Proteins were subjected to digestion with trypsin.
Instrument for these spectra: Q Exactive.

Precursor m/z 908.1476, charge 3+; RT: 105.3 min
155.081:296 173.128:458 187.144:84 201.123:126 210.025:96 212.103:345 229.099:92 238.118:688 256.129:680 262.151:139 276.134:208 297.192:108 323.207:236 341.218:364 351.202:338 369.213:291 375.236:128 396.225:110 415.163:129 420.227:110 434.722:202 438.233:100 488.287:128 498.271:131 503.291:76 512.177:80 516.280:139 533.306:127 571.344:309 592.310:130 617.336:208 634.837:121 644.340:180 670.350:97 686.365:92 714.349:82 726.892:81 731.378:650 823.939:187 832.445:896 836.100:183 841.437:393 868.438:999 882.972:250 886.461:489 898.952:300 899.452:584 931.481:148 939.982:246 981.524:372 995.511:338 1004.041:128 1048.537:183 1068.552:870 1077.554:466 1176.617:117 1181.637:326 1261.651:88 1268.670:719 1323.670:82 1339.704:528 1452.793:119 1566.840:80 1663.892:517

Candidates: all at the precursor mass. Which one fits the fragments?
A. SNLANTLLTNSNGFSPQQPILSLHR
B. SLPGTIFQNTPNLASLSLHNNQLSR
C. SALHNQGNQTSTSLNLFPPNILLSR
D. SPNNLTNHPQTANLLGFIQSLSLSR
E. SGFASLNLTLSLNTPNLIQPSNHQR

SLPGTIFQNTPNLASLSLHNNQLSR, option B.

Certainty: high
Peak annotations: 262.151 -> y2 | 375.236 -> y3 | 503.291 -> y4 | 617.336 -> y5 | 731.378 -> y6 | 868.438 -> y7 | 434.722 -> y7^2+ | 981.524 -> y8 | 1068.552 -> y9 | 1181.637 -> y10 | 1268.670 -> y11 | 634.837 -> y11^2+ | 1339.704 -> y12 | 670.350 -> y12^2+ | 1452.793 -> y13 | 726.892 -> y13^2+ | 1566.840 -> y14 | 1663.892 -> y15 | 832.445 -> y15^2+ | 882.972 -> y16^2+ | 939.982 -> y17^2+ | 1077.554 -> y19^2+ | 1261.651 -> y23^2+ | 841.437 -> y23^3+ | 201.123 -> b2 | 714.349 -> y6-NH3 | 823.939 -> y15-NH3^2+ | 931.481 -> y17-NH3^2+ | 995.511 -> y18-NH3^2+ | 438.233 -> b5-H2O | 173.128 -> a2 | 155.081 -> int. PG | 212.103 -> int. PN | 238.118 -> int. PGT-H2O | 256.129 -> int. PGT | 276.134 -> int. FQ | 369.213 -> int. LPGT | 396.225 -> int. PNLA | 516.280 -> int. PGTIF | 644.340 -> int. PGTIFQ